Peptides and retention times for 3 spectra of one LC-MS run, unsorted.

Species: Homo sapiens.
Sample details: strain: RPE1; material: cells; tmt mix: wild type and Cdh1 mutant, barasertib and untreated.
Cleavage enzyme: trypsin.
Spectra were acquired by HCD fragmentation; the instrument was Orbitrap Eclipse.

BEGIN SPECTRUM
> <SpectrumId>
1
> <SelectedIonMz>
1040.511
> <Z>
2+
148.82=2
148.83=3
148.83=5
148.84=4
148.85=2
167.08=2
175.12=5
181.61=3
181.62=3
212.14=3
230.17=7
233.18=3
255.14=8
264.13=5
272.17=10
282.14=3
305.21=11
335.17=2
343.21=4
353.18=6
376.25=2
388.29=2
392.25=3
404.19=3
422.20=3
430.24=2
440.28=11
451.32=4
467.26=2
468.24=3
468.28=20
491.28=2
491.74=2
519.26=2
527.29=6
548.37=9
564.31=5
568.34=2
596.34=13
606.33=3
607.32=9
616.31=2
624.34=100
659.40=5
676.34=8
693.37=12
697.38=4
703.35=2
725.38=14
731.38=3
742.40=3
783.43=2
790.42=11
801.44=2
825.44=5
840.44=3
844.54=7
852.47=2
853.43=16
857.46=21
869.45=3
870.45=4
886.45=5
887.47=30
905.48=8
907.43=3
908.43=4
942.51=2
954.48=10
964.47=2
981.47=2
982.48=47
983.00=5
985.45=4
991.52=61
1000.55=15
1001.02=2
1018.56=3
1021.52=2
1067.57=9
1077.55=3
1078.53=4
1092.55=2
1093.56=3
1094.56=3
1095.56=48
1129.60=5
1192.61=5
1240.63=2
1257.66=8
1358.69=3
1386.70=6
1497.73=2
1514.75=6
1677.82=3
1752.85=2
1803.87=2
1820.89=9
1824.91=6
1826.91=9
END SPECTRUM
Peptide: (tmtpro)-YQEQELPPS(ph)PPSAPR
Confidence: secure, 99%
Other contenders: n/a
Ion assignments: 175.12 y1, 255.14 y2-NH3, 264.13 internal PPS-H2O, 272.17 y2, 282.14 internal PPS, 305.21 intact tag, 343.21 y3, 353.18 internal PPSA, 430.24 y4, 440.28 a1, 468.24 internal QELP, 468.28 b1, 527.29 y5, 568.34 a2, 596.34 b2, 606.33 y6-H2O, 607.32 y6-NH3, 624.34 y6, 693.37 y7-H3PO4, 697.38 a3, 725.38 b3, 790.42 y8-H3PO4, 825.44 a4, 853.43 b4, 887.47 y9-H3PO4, 954.48 a5, 964.47 b5-H2O, 982.48 b5, 985.45 y9, 991.52 p-H3PO4++, 1000.55 y10-H3PO4, 1067.57 a6, 1077.55 b6-H2O, 1078.53 b6-NH3, 1095.56 b6, 1129.60 y11-H3PO4, 1192.61 b7, 1257.66 y12-H3PO4, 1358.69 b9-H3PO4, 1386.70 y13-H3PO4, 1514.75 y14-H3PO4
Elution time: 36.0 minutes

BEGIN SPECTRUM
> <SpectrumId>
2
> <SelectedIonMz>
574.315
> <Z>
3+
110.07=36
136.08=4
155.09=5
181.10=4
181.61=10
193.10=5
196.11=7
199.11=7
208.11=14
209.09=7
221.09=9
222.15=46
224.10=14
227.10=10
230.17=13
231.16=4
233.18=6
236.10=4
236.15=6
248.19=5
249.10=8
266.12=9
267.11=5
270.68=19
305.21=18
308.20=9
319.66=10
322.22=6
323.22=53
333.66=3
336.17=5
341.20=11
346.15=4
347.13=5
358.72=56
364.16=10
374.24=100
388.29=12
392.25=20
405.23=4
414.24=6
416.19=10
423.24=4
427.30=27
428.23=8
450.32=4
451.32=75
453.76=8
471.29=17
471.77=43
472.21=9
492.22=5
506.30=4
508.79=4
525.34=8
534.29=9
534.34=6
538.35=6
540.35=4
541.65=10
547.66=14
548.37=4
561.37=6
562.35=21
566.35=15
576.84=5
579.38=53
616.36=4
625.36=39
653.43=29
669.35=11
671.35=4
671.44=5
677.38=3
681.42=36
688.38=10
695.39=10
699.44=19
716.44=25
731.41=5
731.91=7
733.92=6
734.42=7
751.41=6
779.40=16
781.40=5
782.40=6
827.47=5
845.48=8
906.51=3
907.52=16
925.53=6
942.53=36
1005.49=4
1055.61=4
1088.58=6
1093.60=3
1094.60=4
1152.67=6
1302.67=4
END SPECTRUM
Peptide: (tmtpro)-S(ph)PPLPEHQK(tmtpro)
Confidence: secure, 99%
Other contenders: n/a
Ion assignments: 110.07 imm H, 199.11 internal PE-CO, 209.09 internal PE-H2O, 227.10 internal PE, 249.10 internal EH-H2O, 266.12 internal HQ, 267.11 internal EH, 305.21 intact tag, 308.20 internal PPL, 346.15 internal PEH-H2O, 358.72 y3++, 364.16 internal PEH, 414.24 y4-H2O++, 423.24 y4++, 451.32 y1, 471.29 b2-H3PO4, 471.77 y5++, 472.21 b1, 492.22 internal PEHQ, 534.29 internal PPLPE, 541.65 p-H3PO4+++, 561.37 y2-H2O, 562.35 y2-NH3, 576.84 y7++, 579.38 y2, 616.36 y8-H2O++, 625.36 y8++, 671.35 internal PPLPEH, 681.42 b4-H3PO4, 716.44 y3, 751.41 a4, 779.40 b4, 827.47 y4-H2O, 845.48 y4, 907.52 b6-H3PO4, 942.53 y5, 1005.49 b6, 1055.61 y6, 1152.67 y7
Elution time: 20.9 minutes

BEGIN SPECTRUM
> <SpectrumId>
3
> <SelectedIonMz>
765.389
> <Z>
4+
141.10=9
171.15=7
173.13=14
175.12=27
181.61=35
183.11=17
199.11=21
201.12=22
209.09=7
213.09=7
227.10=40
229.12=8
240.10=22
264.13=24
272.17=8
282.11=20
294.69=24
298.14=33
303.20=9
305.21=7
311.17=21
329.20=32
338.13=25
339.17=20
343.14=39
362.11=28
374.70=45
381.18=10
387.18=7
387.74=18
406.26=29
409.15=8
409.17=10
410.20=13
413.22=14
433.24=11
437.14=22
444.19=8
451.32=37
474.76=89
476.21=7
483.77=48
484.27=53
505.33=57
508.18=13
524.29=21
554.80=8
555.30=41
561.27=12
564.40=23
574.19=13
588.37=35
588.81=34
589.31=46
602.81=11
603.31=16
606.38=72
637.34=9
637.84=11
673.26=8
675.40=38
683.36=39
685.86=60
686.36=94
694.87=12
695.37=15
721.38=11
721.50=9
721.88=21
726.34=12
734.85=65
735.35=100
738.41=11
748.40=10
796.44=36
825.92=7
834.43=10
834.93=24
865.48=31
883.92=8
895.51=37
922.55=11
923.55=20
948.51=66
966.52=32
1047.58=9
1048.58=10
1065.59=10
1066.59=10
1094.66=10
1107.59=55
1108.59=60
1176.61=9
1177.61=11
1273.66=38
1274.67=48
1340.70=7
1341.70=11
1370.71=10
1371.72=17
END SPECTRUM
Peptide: (tmtpro)-TVTC(cam)VTVVEPEAPPS(ph)PDVLQAATHR
Confidence: secure, 99%
Other contenders: n/a
Ion assignments: 175.12 y1, 298.14 internal PEA, 305.21 intact tag, 362.11 internal PPS(ph), 406.26 b1, 413.22 y3, 484.27 y4, 505.33 b2, 555.30 y5, 574.19 internal PPS(ph)PD, 588.37 b3-H2O, 588.81 y11-H3PO4++, 589.31 y11-H3PO4++ iso1, 606.38 b3, 637.34 y12-H3PO4++, 637.84 y12-H3PO4++ iso1, 673.26 internal PPS(ph)PDV, 683.36 y6, 685.86 y13-H3PO4++, 686.36 y13-H3PO4++ iso1, 721.38 y14-H3PO4++, 734.85 y13++, 735.35 y13++ iso1, 748.40 b4-H2O, 796.44 y7, 834.43 y16-H3PO4++, 865.48 b5, 895.51 y8, 948.51 b6-H2O, 966.52 b6, 1047.58 b7-H2O, 1048.58 b7-H2O iso1, 1065.59 b7, 1066.59 b7 iso1, 1107.59 y10, 1108.59 y10 iso1, 1176.61 y11-H3PO4, 1177.61 y11-H3PO4 iso1, 1273.66 y12-H3PO4, 1274.67 y12-H3PO4 iso1, 1370.71 y13-H3PO4
Elution time: 77.1 minutes